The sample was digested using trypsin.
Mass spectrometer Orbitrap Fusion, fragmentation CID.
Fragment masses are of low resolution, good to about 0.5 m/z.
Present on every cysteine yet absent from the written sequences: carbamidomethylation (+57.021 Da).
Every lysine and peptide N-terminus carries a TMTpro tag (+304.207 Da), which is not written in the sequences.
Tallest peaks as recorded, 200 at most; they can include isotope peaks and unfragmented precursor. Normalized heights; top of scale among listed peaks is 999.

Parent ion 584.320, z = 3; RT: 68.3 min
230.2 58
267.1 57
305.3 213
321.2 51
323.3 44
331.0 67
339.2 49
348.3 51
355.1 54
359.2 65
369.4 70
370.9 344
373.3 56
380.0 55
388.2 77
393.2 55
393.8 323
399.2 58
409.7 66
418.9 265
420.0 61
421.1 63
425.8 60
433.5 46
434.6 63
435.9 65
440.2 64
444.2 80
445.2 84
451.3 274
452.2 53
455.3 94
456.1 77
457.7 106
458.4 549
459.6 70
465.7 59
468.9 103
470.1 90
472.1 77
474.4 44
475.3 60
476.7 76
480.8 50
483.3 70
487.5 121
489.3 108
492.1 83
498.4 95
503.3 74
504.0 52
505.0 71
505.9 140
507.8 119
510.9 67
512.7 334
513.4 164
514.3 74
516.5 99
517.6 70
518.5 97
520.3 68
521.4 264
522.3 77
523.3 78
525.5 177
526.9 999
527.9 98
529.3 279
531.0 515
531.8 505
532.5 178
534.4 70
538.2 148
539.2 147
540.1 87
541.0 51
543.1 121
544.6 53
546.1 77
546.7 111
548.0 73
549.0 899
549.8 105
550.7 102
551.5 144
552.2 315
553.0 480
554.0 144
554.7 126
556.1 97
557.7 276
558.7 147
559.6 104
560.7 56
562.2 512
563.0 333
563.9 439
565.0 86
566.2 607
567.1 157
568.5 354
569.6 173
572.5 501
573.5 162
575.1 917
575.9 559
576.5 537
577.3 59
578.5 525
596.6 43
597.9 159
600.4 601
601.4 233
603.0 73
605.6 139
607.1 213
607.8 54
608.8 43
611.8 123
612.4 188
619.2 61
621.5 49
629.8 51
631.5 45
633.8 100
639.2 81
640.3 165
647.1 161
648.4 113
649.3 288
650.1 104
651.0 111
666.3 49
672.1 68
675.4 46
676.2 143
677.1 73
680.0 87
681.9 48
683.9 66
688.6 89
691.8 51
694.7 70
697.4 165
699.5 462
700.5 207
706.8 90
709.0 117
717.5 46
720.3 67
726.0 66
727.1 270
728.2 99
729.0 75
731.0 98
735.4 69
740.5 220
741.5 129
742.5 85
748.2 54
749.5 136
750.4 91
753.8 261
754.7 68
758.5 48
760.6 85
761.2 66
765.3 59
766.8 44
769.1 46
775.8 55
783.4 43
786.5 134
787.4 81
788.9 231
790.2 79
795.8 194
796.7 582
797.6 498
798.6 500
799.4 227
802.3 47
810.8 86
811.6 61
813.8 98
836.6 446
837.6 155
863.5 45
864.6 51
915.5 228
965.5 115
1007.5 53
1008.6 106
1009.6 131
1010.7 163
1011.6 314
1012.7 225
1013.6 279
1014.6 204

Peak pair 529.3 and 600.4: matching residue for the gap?
Observed 71.1, residue mass 71.0, matched to alanine (A).

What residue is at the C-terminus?
R = arginine.

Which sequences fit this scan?
SEQHEHVAGLLAR
Confidence in the match: 99%

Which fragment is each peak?
| m/z | ion |
|---|---|
| 526.9 | b6(2+) |
| 600.4 | y6 |
| 458.4 | b5(2+) |
| 576.5 | b7(2+) |
| 578.5 | precursor-H2O(3+) |
| 699.5 | y7 |
| 836.6 | y8 |
| 393.8 | b4(2+) |
| 552.2 | y10(2+) |
| 649.3 | b3 |
| 529.3 | y5 |
| 418.9 | y8(2+) |
| 521.4 | b2 |
| 601.4 | y6 iso1 |
| 788.9 | b12(2+) |
| 915.5 | b5 |
| 700.5 | y7 iso1 |
| 837.6 | y8 iso1 |
| 786.5 | b4 |
| 965.5 | y9 |
| 787.4 | b4 iso1 |
| 522.3 | b2 iso1 |

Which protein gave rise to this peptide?
Death-associated protein kinase 1 (DAPK1, P53355), residues 652 to 664.

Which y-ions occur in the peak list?
y5, y6, y7, y8, y9 and y10.